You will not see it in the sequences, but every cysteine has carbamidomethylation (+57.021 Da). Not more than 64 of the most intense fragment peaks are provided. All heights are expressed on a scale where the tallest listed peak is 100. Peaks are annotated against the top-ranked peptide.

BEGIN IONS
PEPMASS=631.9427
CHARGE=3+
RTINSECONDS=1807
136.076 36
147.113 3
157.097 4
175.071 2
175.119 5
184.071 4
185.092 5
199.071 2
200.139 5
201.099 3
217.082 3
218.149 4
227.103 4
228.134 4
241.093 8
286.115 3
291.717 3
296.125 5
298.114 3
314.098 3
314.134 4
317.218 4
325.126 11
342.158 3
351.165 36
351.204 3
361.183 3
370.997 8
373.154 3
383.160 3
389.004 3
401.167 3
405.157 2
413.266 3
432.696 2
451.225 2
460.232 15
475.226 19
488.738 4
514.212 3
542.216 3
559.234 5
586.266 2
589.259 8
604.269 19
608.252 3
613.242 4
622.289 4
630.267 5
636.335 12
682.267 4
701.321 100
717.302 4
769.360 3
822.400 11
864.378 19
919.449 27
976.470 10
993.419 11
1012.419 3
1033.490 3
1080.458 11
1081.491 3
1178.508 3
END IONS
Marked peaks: 136.08 Imm-Y; 157.10 internal-SP-CO; 175.07 a2; 175.12 y1; 185.09 internal-SP; 199.07 internal-SE-H2O; 200.14 internal-NL-CO; 217.08 internal-SE; 227.10 internal-PE; 228.13 internal-NL; 296.13 internal-PSE-H2O; 314.10 b3-H2O; 314.13 internal-PSE; 342.16 y6-H2O++; 351.17 y6++; 361.18 y3; 401.17 internal-SPSE; 432.70 y7++; 475.23 y4; 559.23 b5; 589.26 y10++; 604.27 y5; 613.24 b6-NH3; 630.27 b6; 701.32 y6; 717.30 b7; 864.38 y7; 993.42 y8; 1012.42 b10-H2O; 1080.46 y9
Possible peptides:
* DSENLASPSEYPENGER (99%)
Modifications: none
Molecular formula: C77H116N22O34
Explained intensity: 65%
Cleavages seen: 11 of 16
From protein: Nuclear pore complex protein Nup98-Nup96 (NUP98, P52948)
Precursor neutral mass: 1892.806 Da
Residues whose order the peaks leave open: D1-L5, G15-E16

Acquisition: Species of origin: Homo sapiens. Enzyme: trypsin. The experiment used HCD for fragmentation.